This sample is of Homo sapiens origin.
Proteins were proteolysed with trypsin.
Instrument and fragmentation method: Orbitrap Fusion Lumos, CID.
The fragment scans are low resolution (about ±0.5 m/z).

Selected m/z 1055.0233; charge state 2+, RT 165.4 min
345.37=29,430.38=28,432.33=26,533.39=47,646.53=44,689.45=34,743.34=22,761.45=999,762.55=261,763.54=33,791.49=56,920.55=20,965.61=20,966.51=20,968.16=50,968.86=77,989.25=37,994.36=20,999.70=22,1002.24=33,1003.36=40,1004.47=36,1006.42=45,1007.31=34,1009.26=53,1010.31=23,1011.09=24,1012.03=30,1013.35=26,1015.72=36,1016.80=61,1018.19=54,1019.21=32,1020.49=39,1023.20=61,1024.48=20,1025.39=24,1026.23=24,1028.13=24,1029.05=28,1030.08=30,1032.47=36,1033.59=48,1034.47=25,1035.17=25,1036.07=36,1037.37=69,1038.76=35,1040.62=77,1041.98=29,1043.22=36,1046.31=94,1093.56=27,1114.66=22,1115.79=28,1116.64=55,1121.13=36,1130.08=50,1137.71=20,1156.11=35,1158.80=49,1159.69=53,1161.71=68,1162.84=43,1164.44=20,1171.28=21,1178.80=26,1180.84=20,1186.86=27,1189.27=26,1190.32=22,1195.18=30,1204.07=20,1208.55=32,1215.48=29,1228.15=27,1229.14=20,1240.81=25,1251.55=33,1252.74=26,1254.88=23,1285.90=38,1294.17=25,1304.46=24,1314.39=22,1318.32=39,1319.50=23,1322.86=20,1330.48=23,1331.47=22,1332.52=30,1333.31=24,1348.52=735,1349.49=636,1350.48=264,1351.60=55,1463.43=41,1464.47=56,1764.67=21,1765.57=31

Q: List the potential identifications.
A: {"(tmt)-DSTLDPSLMEMTEAALR": "99%"}

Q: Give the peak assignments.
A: [(345.37, "b1"), (430.38, "y4"), (432.33, "b2"), (533.39, "b3"), (646.53, "b4"), (743.34, "b5-H2O"), (761.45, "b5"), (762.55, "b5+i"), (791.49, "y7"), (920.55, "y8"), (1033.59, "y9-H2O"), (1040.62, "b8-H2O"), (1046.31, "parent-H2O(2+)"), (1251.55, "y11"), (1252.74, "y11+i"), (1348.52, "y12"), (1349.49, "y12+i")]